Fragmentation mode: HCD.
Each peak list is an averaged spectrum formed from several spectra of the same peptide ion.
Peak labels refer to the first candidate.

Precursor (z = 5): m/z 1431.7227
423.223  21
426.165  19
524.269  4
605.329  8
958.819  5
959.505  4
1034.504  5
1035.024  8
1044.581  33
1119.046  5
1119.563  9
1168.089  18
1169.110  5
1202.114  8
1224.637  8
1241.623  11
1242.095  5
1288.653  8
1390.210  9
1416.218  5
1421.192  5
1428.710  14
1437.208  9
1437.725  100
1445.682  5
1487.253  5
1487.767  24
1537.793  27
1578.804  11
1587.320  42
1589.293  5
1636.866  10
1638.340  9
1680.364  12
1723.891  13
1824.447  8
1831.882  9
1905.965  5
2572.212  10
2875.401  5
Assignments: y9 = 1044.581; y14 = 1636.866; y21++ = 1202.114; y26++ = 1437.725; y26+++ = 958.819; y27++ +V = 1487.253; y28++ +T = 1537.793; y29++ +V = 1587.320; y31++ +SV = 1680.364; y32++ +S = 1723.891; b3 +DYF = 426.165; b27++ = 1437.208; y29-NH3++ = 1578.804; b24-H2O = 2572.212; b27-NH3++ = 1428.710; int PEPV = 423.223; int PEPVT = 524.269
Possible peptides:
1. DYFPEPVTVSWNSGALTSGVHTFPAVLQSSGLYSLSSVVTVPSSSLGTQTYICNVNHKPSNTKVDKR	60%